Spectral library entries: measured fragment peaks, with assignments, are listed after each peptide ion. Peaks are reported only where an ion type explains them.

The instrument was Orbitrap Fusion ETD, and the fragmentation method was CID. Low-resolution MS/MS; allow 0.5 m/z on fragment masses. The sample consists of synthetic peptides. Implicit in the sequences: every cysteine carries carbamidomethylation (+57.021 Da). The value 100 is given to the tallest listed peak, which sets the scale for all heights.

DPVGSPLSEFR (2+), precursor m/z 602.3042
196.03 <3> "b2-17"
213.01 <5> "b2"
284.14 <2> "a3"
294.05 <8> "b3-18"
312.07 <24> "b3"
322.13 <12> "y2"
341.10 <3> "a4"
369.14 <12> "b4"
418.26 <2> "y7^2"
428.13 <4> "a5"
438.10 <10> "b5-18"
451.17 <3> "y3"
456.15 <42> "b5"
457.11 <5> "b5 13C"
496.35 <12> "y9^2"
538.16 <8> "y4"
544.82 <13> "y10^2"
593.35 <63> "parent-18^2"
651.30 <2> "y5"
666.34 <4> "b7"
748.32 <85> "y6"
749.25 <18> "y6 13C"
753.29 <2> "b8"
835.35 <28> "y7"
836.35 <7> "y7 13C"
864.42 <3> "b9-18"
874.30 <5> "y8-18"
882.31 <8> "b9"
883.23 <2> "b9 13C"
892.36 <100> "y8"
893.34 <25> "y8 13C"
991.43 <10> "y9"
992.41 <3> "y9 13C"
1029.40 <2> "b10"
Certainty: 0.99

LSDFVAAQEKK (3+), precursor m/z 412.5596
201.03 <10> "b2"
275.13 <6> "y2"
316.25 <3> "b3"
460.89 <13> "y8^2"
518.42 <100> "y9^2"
532.29 <6> "y4"
552.93 <9> "y10-18^2"
561.70 <83> "y10^2"
674.33 <4> "y6"
Certainty: 0.99

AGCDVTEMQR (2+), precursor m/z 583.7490
289.06 <9> "b3"
303.12 <10> "y2"
386.14 <5> "b4-18"
404.07 <15> "b4"
434.11 <24> "y3"
475.14 <14> "a5"
485.12 <10> "b5-18"
503.15 <38> "b5"
504.16 <5> "b5 13C"
519.76 <42> "y8^2"
548.25 <9> "y9^2"
563.18 <29> "y4"
564.19 <6> "y4 13C"
574.52 <68> "parent-18^2"
604.16 <8> "b6"
664.24 <100> "y5"
665.24 <16> "y5 13C"
715.16 <7> "b7-18"
733.20 <10> "b7"
763.36 <23> "y6"
764.32 <5> "y6 13C"
864.22 <8> "b8"
878.33 <28> "y7"
879.27 <7> "y7 13C"
992.26 <11> "b9"
Certainty: 0.99

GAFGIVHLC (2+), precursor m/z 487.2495
178.99 <4> "y1"
276.11 <7> "b3"
292.09 <6> "y2"
305.14 <2> "a4"
333.12 <8> "b4"
418.21 <14> "a5"
423.31 <100> "y7^2"
429.15 <15> "y3"
430.16 <2> "y3 13C"
446.17 <37> "b5"
447.16 <6> "b5 13C"
459.13 <13> "y8^2"
478.32 <17> "parent-18^2"
517.31 <2> "a6"
528.20 <58> "y4"
529.18 <11> "y4 13C"
545.25 <11> "b6"
546.27 <2> "b6 13C"
641.23 <10> "y5"
642.24 <2> "y5 13C"
682.33 <7> "b7"
683.30 <2> "b7 13C"
698.27 <34> "y6"
699.25 <8> "y6 13C"
795.40 <9> "b8"
796.41 <2> "b8 13C"
845.39 <10> "y7"
846.33 <3> "y7 13C"
Certainty: 0.99

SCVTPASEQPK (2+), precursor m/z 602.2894
244.08 <3> "y2"
247.97 <11> "b2"
347.04 <10> "b3"
372.14 <2> "y3"
420.15 <4> "a4"
430.11 <11> "b4-18"
431.06 <2> "b4-18 13C"
448.12 <33> "b4"
449.11 <3> "b4 13C"
501.21 <2> "y4"
593.37 <19> "parent-18^2"
703.23 <1> "b7"
756.32 <100> "y7"
757.27 <21> "y7 13C"
832.25 <2> "b8"
857.36 <36> "y8"
858.34 <9> "y8 13C"
956.37 <22> "y9"
957.36 <6> "y9 13C"
960.30 <6> "b9"
961.28 <1> "b9 13C"
Certainty: 0.99

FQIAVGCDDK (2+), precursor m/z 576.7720
259.20 <9> "b2-17"
276.16 <32> "b2"
389.23 <17> "b3"
443.21 <7> "b4-17"
460.27 <8> "b4"
537.34 <41> "y4"
541.38 <20> "b5-18"
567.40 <100> "parent-18^2"
594.33 <42> "y5"
764.30 <27> "y7"
765.16 <11> "y7 13C"
877.37 <53> "y8"
878.38 <15> "y8 13C"
Certainty: 0.99